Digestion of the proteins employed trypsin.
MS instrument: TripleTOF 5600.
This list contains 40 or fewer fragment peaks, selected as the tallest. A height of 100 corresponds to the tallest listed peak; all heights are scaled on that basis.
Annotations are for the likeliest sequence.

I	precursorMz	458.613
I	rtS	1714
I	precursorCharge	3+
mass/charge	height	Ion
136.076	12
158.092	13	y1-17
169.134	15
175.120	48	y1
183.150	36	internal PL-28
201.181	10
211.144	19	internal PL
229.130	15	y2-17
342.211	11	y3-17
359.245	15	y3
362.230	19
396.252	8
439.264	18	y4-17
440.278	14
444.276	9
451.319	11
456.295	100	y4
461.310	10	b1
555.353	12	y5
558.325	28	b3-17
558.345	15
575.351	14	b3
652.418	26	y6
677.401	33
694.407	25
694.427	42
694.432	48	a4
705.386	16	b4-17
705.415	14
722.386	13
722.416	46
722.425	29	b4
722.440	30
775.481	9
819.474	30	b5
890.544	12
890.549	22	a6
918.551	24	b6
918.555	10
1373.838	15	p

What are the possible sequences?
(itraq8)-RGGFPVPLAR (99%)

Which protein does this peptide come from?
Myeloperoxidase (MPO, A0ABI7ZAM4), residues 194 to 203 (not unique: other genes encoding it, 1).

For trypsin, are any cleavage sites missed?
1, located after R1.

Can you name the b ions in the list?
b1, b3, b4, b5 and b6.

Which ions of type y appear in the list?
y1, y3, y4, y5 and y6.